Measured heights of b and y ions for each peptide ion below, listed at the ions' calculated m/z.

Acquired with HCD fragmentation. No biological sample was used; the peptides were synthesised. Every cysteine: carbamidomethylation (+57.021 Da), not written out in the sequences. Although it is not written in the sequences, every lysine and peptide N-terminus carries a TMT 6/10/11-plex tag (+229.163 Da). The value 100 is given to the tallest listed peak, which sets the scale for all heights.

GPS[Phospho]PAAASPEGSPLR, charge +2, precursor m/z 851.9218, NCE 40
175.119 67 y1
287.192 100 b1
288.203 9 y2
384.244 14 b2
385.256 28 y3
472.288 10 y4
529.309 64 y5
551.243 3 b3
658.352 2 y6
719.333 4 b5
755.405 24 y7
790.370 5 b6
842.437 15 y8
913.474 16 y9
984.511 14 y10
1055.548 6 y11
1152.601 61 y12

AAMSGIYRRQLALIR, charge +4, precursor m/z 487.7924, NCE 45
175.119 69 y1
288.203 9 y2
301.207 49 b1
372.244 100 b2
401.287 9 y3
412.568 3 b9(3+)
435.288 4 y7(2+)
472.324 17 y4
492.948 3 b11(3+)
503.285 22 b3
516.627 5 b12(3+)
526.308 2 y13(3+)
540.297 2 b8(2+)
549.987 3 y14(3+)
554.322 2 b13(3+)
585.408 7 y5
590.317 11 b4
618.348 3 b9(2+)
647.338 18 b5
682.377 1 b10(2+)
713.467 7 y6
723.439 3 y12(2+)
738.919 2 b11(2+)
760.422 3 b6
774.438 1 b12(2+)
824.477 2 y14(2+)

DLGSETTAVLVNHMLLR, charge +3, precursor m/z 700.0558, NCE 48
175.119 58 y1
288.203 14 y2
335.197 8 y5(2+)
345.197 76 b1
401.287 16 y3
515.303 90 b3
532.328 35 y4
602.335 100 b4
669.386 21 y5
731.377 96 b5
783.429 25 y6
832.425 29 b6
882.498 20 y7
933.473 21 b7
995.582 17 y8
1004.510 20 b8
1094.650 5 y9
1103.578 3 b9
1266.735 4 y11

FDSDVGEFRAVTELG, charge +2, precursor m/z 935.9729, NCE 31
189.123 6 y2
377.239 23 b1
492.266 78 b2
518.282 3 y5
579.298 6 b3
641.817 23 b9(2+)
677.335 8 b10(2+)
694.325 100 b4
726.870 13 b11(2+)
745.420 4 y7
777.393 12 b12(2+)
793.393 22 b5
841.915 80 b13(2+)
850.414 12 b6
892.489 51 y8
898.457 40 b14(2+)
979.457 49 b7
1078.553 18 y10
1126.525 5 b8
1177.621 61 y11
1292.648 8 y12
1379.680 41 y13
1494.707 15 y14

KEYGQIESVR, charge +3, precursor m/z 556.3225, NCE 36
175.119 48 y1
274.187 7 y2
294.218 9 b1(2+)
358.739 32 b2(2+)
361.219 31 y3
440.271 10 b3(2+)
468.781 11 b4(2+)
490.262 10 y4
532.811 100 b5(2+)
589.353 40 b6(2+)
603.346 14 y5
653.874 72 b7(2+)
697.390 48 b8(2+)
731.405 6 y6
746.924 25 b9(2+)
788.426 31 y7
951.489 27 y8
1064.614 6 b5
1080.532 20 y9

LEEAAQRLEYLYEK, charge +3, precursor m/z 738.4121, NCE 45
253.163 5 y2(2+)
343.254 42 b1
376.276 70 y1
472.297 45 b2
505.318 41 y2
514.290 13 b7(2+)
570.832 2 b8(2+)
601.339 81 b3
635.354 20 b9(2+)
668.382 51 y3
672.377 100 b4
716.885 10 b10(2+)
743.414 62 b5
771.430 3 y10(2+)
773.427 6 b11(2+)
781.466 20 y4
806.948 4 y11(2+)
854.959 3 b12(2+)
871.472 31 b6
919.480 3 b13(2+)
935.991 2 y13(2+)
944.529 18 y5
1027.573 3 b7
1073.572 9 y6
1186.656 8 y7
1269.700 3 b9
1432.763 1 b10

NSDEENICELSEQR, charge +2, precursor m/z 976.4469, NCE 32
175.119 40 y1
303.178 78 y2
344.213 39 b1
431.245 39 b2
432.220 4 y3
519.252 20 y4
546.272 100 b3
632.336 40 y5
675.315 28 b4
761.379 8 y6
804.357 33 b5
918.400 54 b6
921.409 28 y7
1031.484 50 b7
1034.494 13 y8
1148.536 31 y9
1191.515 20 b8
1277.579 25 y10
1320.557 38 b9
1406.622 63 y11
1433.642 19 b10
1608.681 21 y13
1649.716 18 b12
1777.775 13 b13